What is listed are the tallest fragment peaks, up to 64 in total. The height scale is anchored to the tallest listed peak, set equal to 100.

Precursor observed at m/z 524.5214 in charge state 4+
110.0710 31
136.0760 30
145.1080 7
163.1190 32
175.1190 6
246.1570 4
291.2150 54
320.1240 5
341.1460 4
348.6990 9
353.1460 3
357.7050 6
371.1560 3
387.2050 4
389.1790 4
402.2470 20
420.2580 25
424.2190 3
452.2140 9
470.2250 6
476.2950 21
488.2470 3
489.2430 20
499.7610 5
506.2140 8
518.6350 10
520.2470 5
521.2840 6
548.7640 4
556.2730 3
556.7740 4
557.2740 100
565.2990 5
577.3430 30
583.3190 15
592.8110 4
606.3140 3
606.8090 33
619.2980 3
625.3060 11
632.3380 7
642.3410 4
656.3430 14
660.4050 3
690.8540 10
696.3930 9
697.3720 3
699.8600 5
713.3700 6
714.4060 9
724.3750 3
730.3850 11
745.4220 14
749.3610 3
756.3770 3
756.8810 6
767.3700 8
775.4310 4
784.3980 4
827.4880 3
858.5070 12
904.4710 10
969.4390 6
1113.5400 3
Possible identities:
1. (+144.10)-TQDQRPQDVVSNYEK(+144.10), 99%
Elemental formula: C83[13C]6H143N25[15N]2O31 | Calculated mass: 2094.0585 Da | From protein: Mitochondria-eating protein (Spata18, Q0P557) | Position in protein: 204-218
Fragment ions:
136.0760 → immonium Y
145.1080 → intact tag
246.1570 → b1
291.2150 → y1
341.1460 → int. PQD
387.2050 → b5 2+
402.2470 → y2-H2O
420.2580 → y2
489.2430 → b3
499.7610 → b7 2+
548.7640 → b8-NH3 2+
557.2740 → b8 2+
583.3190 → y3
606.8090 → b9 2+
656.3430 → b10 2+
690.8540 → b11-H2O 2+
699.8600 → b11 2+
756.3770 → b5-NH3
756.8810 → b12 2+
767.3700 → y5-NH3
784.3980 → y5
1113.5400 → b8

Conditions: Sample origin: Mus musculus. Sample details: material: sperm; itraq mix: Cmtm4 knockout and wild type. The peptides come from proteins digested with trypsin. The mass spectrometer was Q Exactive.